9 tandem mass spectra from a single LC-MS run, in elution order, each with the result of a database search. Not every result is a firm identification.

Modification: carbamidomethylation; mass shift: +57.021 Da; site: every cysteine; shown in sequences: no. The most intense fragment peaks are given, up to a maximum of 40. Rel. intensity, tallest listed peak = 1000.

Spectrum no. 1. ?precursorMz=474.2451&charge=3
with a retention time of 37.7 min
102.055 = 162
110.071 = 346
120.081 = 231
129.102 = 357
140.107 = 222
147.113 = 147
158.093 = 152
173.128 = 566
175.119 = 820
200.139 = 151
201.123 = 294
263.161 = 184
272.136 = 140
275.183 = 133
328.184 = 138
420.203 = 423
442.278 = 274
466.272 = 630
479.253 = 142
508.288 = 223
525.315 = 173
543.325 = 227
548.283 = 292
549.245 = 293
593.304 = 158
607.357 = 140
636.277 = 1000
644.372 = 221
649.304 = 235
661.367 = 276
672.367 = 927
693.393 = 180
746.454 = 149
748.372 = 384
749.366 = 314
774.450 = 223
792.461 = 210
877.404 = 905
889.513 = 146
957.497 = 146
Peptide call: RTK(prop)TEISEMNR
Certainty: fairly confident, 90%
Share of listed intensity explained: 43%; Order not fixed by the main ion series: R1-K3, M9-N10
Assignments: 175.119 y1; 420.203 y3; 549.245 y4; 636.277 y5; 749.366 y6; 442.278 b3; 543.325 b4; 672.367 b5; 158.093 y1-NH3; 272.136 y2-NH3; 525.315 b4-H2O; 263.161 b4-H2O^2; 644.372 a5; 102.055 imm(E)

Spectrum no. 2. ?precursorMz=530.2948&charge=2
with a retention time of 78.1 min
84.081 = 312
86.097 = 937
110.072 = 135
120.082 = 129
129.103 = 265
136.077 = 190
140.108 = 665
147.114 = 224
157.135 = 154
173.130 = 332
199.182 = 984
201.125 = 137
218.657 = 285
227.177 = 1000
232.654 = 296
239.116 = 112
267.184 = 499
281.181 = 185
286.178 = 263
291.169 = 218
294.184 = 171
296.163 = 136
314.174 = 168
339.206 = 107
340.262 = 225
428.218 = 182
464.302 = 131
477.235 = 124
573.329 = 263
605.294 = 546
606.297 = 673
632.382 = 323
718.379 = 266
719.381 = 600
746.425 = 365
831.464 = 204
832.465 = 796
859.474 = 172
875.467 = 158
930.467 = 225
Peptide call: K(prop)ENPLQFK
Certainty: fairly confident, 90%
Share of listed intensity explained: 30%; Order not fixed by the main ion series: P4-Q6
Assignments: 147.114 y1; 294.184 y2; 632.382 y5; 746.425 y6; 875.467 y7; 314.174 b2; 428.218 b3; 129.103 y1-H2O; 296.163 b2-H2O; 157.135 a1; 286.178 a2; 339.206 PLQ internal; 84.081 imm(K-NH3); 86.097 imm(L/I); 120.082 imm(F)

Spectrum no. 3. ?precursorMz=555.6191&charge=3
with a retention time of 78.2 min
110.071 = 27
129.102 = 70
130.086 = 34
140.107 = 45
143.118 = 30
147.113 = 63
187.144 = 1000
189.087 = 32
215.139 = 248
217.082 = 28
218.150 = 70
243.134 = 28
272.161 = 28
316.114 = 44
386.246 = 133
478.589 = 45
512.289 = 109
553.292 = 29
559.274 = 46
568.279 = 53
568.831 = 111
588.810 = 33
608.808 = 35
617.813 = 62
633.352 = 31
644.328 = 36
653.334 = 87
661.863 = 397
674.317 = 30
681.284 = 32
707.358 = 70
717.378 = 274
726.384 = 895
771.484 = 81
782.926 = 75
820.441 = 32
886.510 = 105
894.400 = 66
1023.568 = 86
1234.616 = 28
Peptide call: SK(prop)AELMEISEDKTK
Certainty: tentative, 40%
Assignments: 147.113 y1; 707.358 y6; 820.441 y7; 272.161 b2; 129.102 y1-H2O; 130.086 y1-NH3

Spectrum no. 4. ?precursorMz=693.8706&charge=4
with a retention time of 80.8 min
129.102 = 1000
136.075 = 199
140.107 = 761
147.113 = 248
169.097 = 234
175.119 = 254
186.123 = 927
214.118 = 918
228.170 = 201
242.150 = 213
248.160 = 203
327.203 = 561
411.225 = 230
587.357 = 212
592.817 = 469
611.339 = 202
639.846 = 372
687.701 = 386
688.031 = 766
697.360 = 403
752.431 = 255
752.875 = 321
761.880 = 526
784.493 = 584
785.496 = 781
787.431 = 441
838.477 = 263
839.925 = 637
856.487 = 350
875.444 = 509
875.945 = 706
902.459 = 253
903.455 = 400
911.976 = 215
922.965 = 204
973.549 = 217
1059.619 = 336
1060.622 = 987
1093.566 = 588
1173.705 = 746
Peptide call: VKAEGPGLSK(prop)AGVEN(deam)GKPTHFTVYTK
Certainty: tentative, 40%
Assignments: 147.113 y1; 248.160 y2; 411.225 y3; 611.339 y5; 1093.566 y9; 639.846 y11^2; 697.360 y12^2; 761.880 y13^2; 839.925 y15^2; 875.444 y16^2; 228.170 b2; 752.431 b8; 129.102 y1-H2O; 752.875 y13-H2O^2; 327.203 KPT internal; 136.075 imm(Y); 875.945 y16^2+i

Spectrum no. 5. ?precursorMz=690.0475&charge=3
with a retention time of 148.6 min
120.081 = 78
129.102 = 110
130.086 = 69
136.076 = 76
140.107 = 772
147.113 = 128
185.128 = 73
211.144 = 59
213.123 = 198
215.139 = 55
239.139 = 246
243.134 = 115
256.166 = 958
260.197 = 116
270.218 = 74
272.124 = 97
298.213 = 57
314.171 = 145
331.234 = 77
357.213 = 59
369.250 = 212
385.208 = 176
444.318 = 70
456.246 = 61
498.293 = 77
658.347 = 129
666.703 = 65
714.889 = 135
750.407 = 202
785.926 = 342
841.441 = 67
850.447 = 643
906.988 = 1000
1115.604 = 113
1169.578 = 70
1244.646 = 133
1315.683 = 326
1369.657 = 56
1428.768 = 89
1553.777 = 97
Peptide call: AK(prop)LEAAIAEAEERGELALK
Certainty: fairly confident, 90%
Share of listed intensity explained: 79%; Order not fixed by the main ion series: A1-K2, A10-E15
Assignments: 147.113 y1; 260.197 y2; 331.234 y3; 444.318 y4; 1115.604 y10; 1244.646 y11; 1315.683 y12; 658.347 y12^2; 1428.768 y13; 714.889 y13^2; 750.407 y14^2; 785.926 y15^2; 850.447 y16^2; 906.988 y17^2; 256.166 b2; 369.250 b3; 185.128 b3^2; 498.293 b4; 129.102 y1-H2O; 130.086 y1-NH3; 841.441 y16-H2O^2; 239.139 b2-NH3; 215.139 LE-CO internal; 243.134 LE internal; 270.218 K(prop)L-CO internal; 272.124 EAA internal; 298.213 K(prop)L internal; 314.171 LEA internal; 385.208 LEAA internal

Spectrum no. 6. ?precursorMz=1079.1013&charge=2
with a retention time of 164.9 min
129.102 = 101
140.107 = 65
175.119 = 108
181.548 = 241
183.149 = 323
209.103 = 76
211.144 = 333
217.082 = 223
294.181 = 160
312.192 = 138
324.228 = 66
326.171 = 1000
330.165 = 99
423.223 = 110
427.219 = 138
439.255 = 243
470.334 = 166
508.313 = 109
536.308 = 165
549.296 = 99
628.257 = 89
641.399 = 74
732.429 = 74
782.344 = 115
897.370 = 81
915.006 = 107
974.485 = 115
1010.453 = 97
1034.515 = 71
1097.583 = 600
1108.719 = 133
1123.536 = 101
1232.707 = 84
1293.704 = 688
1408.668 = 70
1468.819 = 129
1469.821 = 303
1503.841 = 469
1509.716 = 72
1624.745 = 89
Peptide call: LTPITYPQGLAMAKEIGAVK(prop)
Certainty: doubtful, 35%
Assignments: 1468.819 y14; 312.192 b3; 915.006 y17-NH3^2; 294.181 b3-H2O; 508.313 b5-H2O

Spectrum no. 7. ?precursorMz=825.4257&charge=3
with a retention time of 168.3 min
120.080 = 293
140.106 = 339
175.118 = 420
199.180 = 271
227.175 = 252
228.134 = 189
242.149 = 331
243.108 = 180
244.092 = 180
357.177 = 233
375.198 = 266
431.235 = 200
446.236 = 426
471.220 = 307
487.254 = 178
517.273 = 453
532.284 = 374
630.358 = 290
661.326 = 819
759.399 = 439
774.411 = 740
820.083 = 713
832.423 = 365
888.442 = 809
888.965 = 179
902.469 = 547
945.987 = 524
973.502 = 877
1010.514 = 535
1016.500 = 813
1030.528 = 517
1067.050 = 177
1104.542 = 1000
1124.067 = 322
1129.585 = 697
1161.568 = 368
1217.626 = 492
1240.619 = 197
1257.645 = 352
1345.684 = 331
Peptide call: KLK(prop)SMEAEMIQLQEELAAAER
Certainty: leaning, 70%
Lower-ranked matches: K(prop)LKSMEAEMIQLQEELAAAER (doubtful, 20%)
The peaks do not settle the modification site.
Assignments (top candidate): 175.118 y1; 375.198 y3; 446.236 y4; 517.273 y5; 630.358 y6; 759.399 y7; 888.442 y8; 1016.500 y9; 1129.585 y10; 1257.645 y11; 973.502 b8; 487.254 b8^2; 1104.542 b9; 1217.626 b10; 1345.684 b11; 1240.619 y11-NH3; 242.149 IQ internal

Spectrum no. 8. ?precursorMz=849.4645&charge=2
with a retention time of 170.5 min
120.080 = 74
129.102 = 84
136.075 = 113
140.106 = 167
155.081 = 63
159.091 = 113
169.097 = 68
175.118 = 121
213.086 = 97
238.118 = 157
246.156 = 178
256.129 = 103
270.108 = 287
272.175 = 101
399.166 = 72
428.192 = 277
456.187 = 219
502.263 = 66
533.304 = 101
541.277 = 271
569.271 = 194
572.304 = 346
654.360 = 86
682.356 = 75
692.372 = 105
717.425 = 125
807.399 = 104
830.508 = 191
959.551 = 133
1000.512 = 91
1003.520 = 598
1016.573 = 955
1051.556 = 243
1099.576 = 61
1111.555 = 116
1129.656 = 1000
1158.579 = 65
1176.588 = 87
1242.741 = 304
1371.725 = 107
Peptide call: GPDWILGEIK(prop)TSGLR
Certainty: fairly confident, 90%
Share of listed intensity explained: 61%; Order not fixed by the main ion series: G1-P2, T11-L14
Assignments: 175.118 y1; 533.304 y5; 717.425 y6; 830.508 y7; 959.551 y8; 1016.573 y9; 1129.656 y10; 1242.741 y11; 155.081 b2; 270.108 b3; 456.187 b4; 569.271 b5; 682.356 b6; 428.192 a4; 541.277 a5; 654.360 a6; 213.086 PD internal; 399.166 PDW internal; 159.091 imm(W)

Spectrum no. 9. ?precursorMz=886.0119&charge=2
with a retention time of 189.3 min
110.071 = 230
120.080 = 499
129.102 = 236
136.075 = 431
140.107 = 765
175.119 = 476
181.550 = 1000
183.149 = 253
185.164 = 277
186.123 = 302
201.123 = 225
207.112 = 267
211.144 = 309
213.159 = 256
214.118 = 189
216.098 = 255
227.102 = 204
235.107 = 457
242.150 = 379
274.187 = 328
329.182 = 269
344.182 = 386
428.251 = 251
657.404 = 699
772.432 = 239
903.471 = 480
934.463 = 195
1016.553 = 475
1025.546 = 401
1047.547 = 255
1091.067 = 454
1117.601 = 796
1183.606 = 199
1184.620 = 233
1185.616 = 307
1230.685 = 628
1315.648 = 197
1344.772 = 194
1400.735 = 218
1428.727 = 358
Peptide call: IVSQLLTLMDGLK(prop)QR
Certainty: fairly confident, 90%
Share of listed intensity explained: 33%; Order not fixed by the main ion series: I1-V2, S3-Q4, G11-Q14
Assignments: 175.119 y1; 657.404 y5; 772.432 y6; 903.471 y7; 1016.553 y8; 1117.601 y9; 1230.685 y10; 213.159 b2; 428.251 b4; 185.164 a2; 329.182 SQL internal

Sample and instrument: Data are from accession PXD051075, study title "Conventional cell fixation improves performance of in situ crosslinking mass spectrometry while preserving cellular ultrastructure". Organisms in this study: Escherichia coli and Homo sapiens. Live, formaldehyde-fixed or fixed+permeabilized A549 cells labeled with 1 mM NHS ester for 30 min, Tris-quenched, formaldehyde reversed by boiling, SP3 cleanup, trypsin digest, C18 ZipTip; nanoLC C18 50 cm, Orbitrap Eclipse DDA stepped HCD. Sample details: strain: A549; material: cells; treatment: 4% formaldehyde fixation; dose: 1 mM labeling reagent; time: 30 min labeling; medium: Ham's F-12K with 10% FBS. The digesting enzyme was trypsin. Data were collected with HCD fragmentation on Orbitrap Eclipse.